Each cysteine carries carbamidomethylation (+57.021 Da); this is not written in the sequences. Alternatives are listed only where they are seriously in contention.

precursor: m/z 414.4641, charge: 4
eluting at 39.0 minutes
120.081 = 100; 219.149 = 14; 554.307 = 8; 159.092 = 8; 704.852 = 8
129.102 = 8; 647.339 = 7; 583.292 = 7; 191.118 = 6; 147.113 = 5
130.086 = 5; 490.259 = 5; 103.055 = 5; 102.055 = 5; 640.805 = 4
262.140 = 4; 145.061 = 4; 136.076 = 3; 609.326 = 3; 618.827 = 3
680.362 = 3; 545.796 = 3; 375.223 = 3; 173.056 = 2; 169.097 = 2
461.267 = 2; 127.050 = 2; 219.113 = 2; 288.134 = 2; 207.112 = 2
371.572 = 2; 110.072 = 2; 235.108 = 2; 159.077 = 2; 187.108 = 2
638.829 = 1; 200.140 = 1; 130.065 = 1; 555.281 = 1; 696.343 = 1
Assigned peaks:
- y1, 147.113
- y3, 375.223
- y7^2, 461.267
- y8^2, 554.307
- y9^2, 618.827
- y10^2, 647.339
- y11^2, 704.852
- y1-18, 129.102
- y1-17, 130.086
- y8-17^2, 545.796
- y10-17^2, 638.829
- y11-17^2, 696.343
- a2, 219.149
- internal DG-28, 145.061
- internal DG, 173.056
- immonium E, 102.055
- immonium F, 120.081
- immonium Y, 136.076
- immonium W, 159.092
Possible identities:
  FVDGEWYRARVEK [99%]
PTMs: none
Theoretical neutral mass: 1653.8263 Da
Error: +0.6 ppm
Share of listed intensity explained: 76%
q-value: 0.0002
Source protein: Staphylococcal nuclease domain-containing protein 1 (Snd1, Q78PY7)
Position in protein: 740-752
Protein's organism: Mus musculus
Observed mass: 1653.827 Da
Stretches of unproven order: F1-V2, Y7-R10, V11-E12

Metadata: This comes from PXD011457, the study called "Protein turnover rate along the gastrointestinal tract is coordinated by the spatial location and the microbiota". The biological source of the sample is Mus musculus. The sample: fraction: SAX fraction pH 3. Proteolysis was carried out with trypsin. Acquired with HCD fragmentation.